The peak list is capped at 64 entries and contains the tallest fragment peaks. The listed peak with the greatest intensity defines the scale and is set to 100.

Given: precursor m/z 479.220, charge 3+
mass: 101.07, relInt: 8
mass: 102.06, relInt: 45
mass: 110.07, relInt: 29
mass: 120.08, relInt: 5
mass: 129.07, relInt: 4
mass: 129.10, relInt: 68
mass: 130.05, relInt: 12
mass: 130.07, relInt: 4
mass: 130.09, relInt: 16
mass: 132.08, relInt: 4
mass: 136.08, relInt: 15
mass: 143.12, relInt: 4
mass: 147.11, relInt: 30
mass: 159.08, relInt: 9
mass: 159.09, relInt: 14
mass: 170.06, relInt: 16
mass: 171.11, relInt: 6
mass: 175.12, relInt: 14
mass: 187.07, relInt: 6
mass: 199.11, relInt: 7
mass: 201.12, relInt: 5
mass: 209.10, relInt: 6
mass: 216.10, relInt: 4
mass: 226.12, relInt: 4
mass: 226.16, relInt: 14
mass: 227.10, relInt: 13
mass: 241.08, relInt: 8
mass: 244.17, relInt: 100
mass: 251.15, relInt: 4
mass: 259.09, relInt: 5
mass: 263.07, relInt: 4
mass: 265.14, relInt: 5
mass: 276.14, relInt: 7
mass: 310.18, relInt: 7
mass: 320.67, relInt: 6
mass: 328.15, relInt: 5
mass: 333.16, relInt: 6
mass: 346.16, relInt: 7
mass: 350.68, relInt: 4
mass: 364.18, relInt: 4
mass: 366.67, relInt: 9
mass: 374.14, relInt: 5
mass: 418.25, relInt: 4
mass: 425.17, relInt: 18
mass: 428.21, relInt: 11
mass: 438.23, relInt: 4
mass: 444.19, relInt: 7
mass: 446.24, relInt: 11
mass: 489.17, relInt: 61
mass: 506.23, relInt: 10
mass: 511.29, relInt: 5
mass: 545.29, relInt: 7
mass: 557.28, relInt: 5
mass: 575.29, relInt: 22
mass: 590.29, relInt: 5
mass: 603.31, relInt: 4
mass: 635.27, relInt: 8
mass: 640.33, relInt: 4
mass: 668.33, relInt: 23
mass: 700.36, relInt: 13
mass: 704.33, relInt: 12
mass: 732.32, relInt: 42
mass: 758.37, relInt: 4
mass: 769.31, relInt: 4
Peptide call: M[Oxidation]KGLEEPEM[Oxidation]DPK
Estimated confidence: high
Modified residues: oxidation on M1 and oxidation on M9; Chemical formula: C59H98N14O23S2; Matched intensity: 61%; Bonds covered: 9 of 11; Protein: Heterogeneous nuclear ribonucleoprotein U-like protein 2 (Hnrnpul2, Q00PI9); Residues the ladder does not order: M1-K2, M9-D10
Assignments:
- y1+, 147.11
- y2+, 244.17
- y4+, 506.23
- y5+, 635.27
- y6+, 732.32
- y6++, 366.67
- b2+, 276.14
- b3+, 333.16
- b4+, 446.24
- b5+, 575.29
- b6+, 704.33
- y1-H2O+, 129.10
- y1-NH3+, 130.09
- y2-H2O+, 226.16
- y6-CH4SO+, 668.33
- b5-CH4SO+, 511.29
- b5-H2O+, 557.28
- b6-CH4SO+, 640.33
- a4+, 418.25
- int. PEM[Oxidation], 374.14
- int. PEM[Oxidation]D, 489.17
- immonium E, 102.06

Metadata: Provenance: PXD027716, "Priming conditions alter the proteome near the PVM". The sample comes from Mus musculus. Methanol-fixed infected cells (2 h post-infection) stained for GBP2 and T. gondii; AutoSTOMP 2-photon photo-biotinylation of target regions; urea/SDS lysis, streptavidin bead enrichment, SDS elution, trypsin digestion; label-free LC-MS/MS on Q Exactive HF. Sample conditions: strain: T. gondii ME49 expressing GFP and luciferase; material: bone marrow-derived dendritic cells; treatment: Toxoplasma gondii infection; time: 2 h post-infection. Digestion protease: trypsin. Spectra were acquired by HCD fragmentation; the instrument was Q Exactive HF.